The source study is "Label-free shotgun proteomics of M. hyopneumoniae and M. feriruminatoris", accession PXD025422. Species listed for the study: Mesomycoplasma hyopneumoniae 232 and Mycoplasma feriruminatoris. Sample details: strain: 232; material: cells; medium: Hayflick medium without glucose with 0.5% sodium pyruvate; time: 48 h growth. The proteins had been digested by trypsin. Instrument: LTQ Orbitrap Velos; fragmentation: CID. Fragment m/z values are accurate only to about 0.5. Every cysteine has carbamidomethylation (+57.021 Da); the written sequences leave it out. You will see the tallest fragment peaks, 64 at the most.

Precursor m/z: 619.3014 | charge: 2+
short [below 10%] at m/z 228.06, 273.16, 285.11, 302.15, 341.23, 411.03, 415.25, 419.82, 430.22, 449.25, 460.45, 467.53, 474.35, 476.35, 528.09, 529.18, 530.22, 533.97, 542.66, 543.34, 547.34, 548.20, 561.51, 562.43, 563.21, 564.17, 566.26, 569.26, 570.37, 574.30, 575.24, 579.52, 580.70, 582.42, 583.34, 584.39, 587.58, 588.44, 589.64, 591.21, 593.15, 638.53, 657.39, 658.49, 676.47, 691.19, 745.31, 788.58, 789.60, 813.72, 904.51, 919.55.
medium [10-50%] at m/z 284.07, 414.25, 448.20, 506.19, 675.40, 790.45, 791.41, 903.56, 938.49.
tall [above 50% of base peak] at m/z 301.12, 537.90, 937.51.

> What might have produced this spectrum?
YHFDQSTLAR - 99%

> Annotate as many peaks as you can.
  547.34 y5
  675.40 y6
  790.45 y7
  937.51 y8
  537.90 y9 2+
  301.12 b2
  448.20 b3
  563.21 b4
  341.23 y3-H2O
  657.39 y6-H2O
  919.55 y8-H2O
  430.22 b3-H2O
  273.16 a2
  449.25 b3 isotope
  548.20 y5 isotope
  564.17 b4 isotope
  676.47 y6 isotope
  791.41 y7 isotope
  938.49 y8 isotope

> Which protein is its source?
ABC transporter permease (dppB_2, A0A223MB07, Mesomycoplasma hyopneumoniae), residues 60 to 69.

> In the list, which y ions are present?
y5, y6, y7, y8 and y9.

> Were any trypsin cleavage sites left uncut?
The peptide contains none.

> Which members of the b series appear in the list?
b2, b3 and b4.